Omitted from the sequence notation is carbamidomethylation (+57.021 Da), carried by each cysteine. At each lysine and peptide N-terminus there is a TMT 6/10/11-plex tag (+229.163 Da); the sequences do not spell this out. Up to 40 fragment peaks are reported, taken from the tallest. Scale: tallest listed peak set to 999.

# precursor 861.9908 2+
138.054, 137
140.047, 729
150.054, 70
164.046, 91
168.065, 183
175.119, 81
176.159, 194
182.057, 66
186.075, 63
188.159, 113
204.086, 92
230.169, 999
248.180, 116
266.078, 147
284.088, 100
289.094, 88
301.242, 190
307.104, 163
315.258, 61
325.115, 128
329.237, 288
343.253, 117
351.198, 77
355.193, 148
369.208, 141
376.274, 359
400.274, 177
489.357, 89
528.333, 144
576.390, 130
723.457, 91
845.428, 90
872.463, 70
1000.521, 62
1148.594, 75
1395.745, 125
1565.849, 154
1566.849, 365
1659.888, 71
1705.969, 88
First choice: VAQSQEQFSLK [very high, 99%]
Mods: only the fixed ones; Calculated monoisotopic mass: 1721.9718 Da; Backbone bonds with an ion: 8 of 10; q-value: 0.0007; Source protein: asparaginase (NEMVEDRAFT_v1g83566, A7RJ51); Location: 370-380; Taxon: Nematostella vectensis; Precursor neutral mass: 1721.967 Da; Order not shown by the fragments: S4-E6
Ion assignments:
  230.169 tag ion
  301.242 a1+
  329.237 b1+
  376.274 y1+
  400.274 b2+
  489.357 y2+
  528.333 b3+
  576.390 y3+
  723.457 y4+
  872.463 b6+
  1000.521 b7+

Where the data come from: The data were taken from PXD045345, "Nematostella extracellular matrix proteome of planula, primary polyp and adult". The sample was taken from Nematostella vectensis. Conditions of this sample: material: decellularized mesoglea (extracellular matrix). Digestion enzyme: trypsin. Instrument used: Q Exactive.